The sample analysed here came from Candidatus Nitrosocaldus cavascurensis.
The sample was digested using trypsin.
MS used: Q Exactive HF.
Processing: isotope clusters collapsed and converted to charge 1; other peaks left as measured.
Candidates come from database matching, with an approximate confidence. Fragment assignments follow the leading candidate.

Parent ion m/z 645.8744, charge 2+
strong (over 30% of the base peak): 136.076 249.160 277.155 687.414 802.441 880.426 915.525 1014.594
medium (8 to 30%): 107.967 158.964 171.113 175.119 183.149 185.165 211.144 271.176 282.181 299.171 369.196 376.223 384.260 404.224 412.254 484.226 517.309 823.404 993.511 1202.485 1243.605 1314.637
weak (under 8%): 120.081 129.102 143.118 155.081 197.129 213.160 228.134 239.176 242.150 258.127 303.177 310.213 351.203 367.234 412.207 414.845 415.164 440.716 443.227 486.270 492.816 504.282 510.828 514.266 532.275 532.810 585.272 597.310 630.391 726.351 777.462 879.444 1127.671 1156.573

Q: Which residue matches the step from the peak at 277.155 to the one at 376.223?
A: For a gap of 99.068, the match is valine (V), with residue mass 99.068.

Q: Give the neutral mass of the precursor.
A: With 1.00728 as the proton mass, (m/z − 1.00728) × 2 = 1289.734 Da.

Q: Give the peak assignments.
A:
- y1 +R, 175.119
- y2 +Q, 303.177
- y3 +T, 404.224
- y4 +I, 517.309
- y5 +I, 630.391
- y6 +G, 687.414
- y7 +D, 802.441
- y8 +L, 915.525
- y9 +V, 1014.594
- y10 +L, 1127.671
- b2 +YL, 277.155
- b3 +V, 376.223
- a2, 249.160
- int. GI-CO, 143.118
- int. GI, 171.113
- int. LV-CO, 185.165
- int. LV, 213.160
- Y immonium, 136.076

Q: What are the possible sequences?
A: YLVLDGIITQR
Conf.: 99%
Runners-up: none in contention

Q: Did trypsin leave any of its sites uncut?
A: Zero.